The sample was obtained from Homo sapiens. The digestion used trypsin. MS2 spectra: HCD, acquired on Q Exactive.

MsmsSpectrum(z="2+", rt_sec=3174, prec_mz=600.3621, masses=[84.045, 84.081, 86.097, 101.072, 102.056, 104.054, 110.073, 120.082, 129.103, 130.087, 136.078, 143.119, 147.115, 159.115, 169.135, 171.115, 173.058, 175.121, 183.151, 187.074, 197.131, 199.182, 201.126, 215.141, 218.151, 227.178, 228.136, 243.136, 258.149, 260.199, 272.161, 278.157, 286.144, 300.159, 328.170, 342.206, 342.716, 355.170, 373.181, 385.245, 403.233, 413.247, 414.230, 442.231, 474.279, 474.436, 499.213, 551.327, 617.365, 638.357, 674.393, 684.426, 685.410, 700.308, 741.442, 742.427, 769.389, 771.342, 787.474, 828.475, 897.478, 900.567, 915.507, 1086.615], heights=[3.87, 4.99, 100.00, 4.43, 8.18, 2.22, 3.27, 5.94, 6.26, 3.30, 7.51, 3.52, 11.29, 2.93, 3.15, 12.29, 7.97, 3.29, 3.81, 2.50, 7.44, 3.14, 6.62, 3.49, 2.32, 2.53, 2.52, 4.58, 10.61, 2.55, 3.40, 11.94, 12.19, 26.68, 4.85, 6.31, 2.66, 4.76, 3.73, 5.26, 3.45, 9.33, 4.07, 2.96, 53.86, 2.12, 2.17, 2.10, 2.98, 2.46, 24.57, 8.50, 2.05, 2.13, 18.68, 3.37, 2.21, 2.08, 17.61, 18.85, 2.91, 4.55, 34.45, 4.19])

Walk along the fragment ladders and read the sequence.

The neutral mass of the precursor (m/z 600.3621, 2+) is 1198.710 Da.

Take water plus a proton (19.018) as the start and read the y series from the C-terminus:
y1 147.115: +128.097 = K
y2 218.151: +71.036 = A
y4 403.233: +185.082 = possibly A + N, or G + Q
y6 617.365: +214.132 = possibly L/I + T
y7 674.393: +57.028 = G
y8 787.474: +113.081 = L/I
y9 900.567: +113.093 = L/I
y11 1086.615: +186.048 = possibly A + D, or E + G
Spacing between the final y ion and MH+: 113.10 = L/I

Reading from the N-terminal end, the b series starts at a proton (1.007):
b2 171.115: +170.108 = possibly A + V, or G + L/I
b3 300.159: +129.044 = E
b4 413.247: +113.088 = L/I

Between the cleavages of b 171.115 and y 1086.615, by the precursor mass: 57.01 = G

These singly charged ions give only part of the sequence: LGELLG{214.132}{185.082}AK. Any L could be I.

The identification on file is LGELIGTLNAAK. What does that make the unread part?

TL weighs 214.132, for the gap of 214.132.
NA weighs 185.080, for the gap of 185.082.
The peptide's calculated mass is 1198.692 Da.

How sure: 99%
Peak annotations: 84.045 imm(E-H2O), 84.081 imm(K-NH3), 86.097 imm(L/I), 102.056 imm(E), 129.103 y_1-H2O, 130.087 y_1-NH3, 143.119 a_2, 147.115 y_1, 171.115 b_2, 187.074 int GE, 197.131 int TL-H2O, 199.182 int LI-CO, 201.126 y_2-NH3, 215.141 int TL, 218.151 y_2, 227.178 int LI, 228.136 int LN, 243.136 int EL, 272.161 a_3, 300.159 b_3, 403.233 y_4, 413.247 b_4, 617.365 y_6, 674.393 y_7, 787.474 y_8, 900.567 y_9, 1086.615 y_11